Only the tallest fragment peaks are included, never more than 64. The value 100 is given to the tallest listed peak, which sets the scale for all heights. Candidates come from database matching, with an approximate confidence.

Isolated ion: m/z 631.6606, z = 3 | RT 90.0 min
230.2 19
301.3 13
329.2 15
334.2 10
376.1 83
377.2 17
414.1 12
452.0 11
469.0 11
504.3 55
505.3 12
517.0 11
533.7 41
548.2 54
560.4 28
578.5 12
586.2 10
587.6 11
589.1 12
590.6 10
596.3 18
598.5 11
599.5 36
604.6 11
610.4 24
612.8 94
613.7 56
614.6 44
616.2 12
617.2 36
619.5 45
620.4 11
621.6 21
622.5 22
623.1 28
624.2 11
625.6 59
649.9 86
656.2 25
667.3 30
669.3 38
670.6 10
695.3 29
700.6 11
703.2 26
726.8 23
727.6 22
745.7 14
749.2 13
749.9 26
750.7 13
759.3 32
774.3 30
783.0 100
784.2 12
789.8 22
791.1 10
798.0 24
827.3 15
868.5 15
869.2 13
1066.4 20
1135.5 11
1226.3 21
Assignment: [TMT6plex]-IMTAQYEC[Carbamidomethyl]YQK[TMT6plex]
Estimated confidence: near certain
Lower-ranked matches: none close
Molecular formula: C78[13C]8H135N17[15N]2O24S2
Calculated monoisotopic mass: 1891.9578 Da
Precursor error: +1.2 ppm
Precursor neutral mass: 1891.960 Da
Annotated peaks:
y1: 376.1
prec-H2O³⁺: 625.6
y2: 504.3
b7²⁺: 533.7
b10²⁺: 759.3
b5: 774.3
y3: 667.3
b9²⁺: 695.3
y6²⁺: 560.4
b8: 1226.3
b7: 1066.4
y1 M+1: 377.2
y4: 827.3
y2 M+1: 505.3
y3²⁺: 334.2

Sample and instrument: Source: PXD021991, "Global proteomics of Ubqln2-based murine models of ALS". The study's record names Homo sapiens and Mus musculus. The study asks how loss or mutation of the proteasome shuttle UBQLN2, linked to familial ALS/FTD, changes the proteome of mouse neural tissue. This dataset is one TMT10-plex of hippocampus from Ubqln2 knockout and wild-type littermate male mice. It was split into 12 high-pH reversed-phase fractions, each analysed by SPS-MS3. Sample details: material: hippocampus; tmt channels: Ubqln2 knockout and wild type littermates mixed; method: TMT10-plex SPS-MS3, Orbitrap Fusion; fraction: 12. Cleaved with trypsin. Peptide fragmentation: CID. Fragment masses are of low resolution, good to about 0.5 m/z.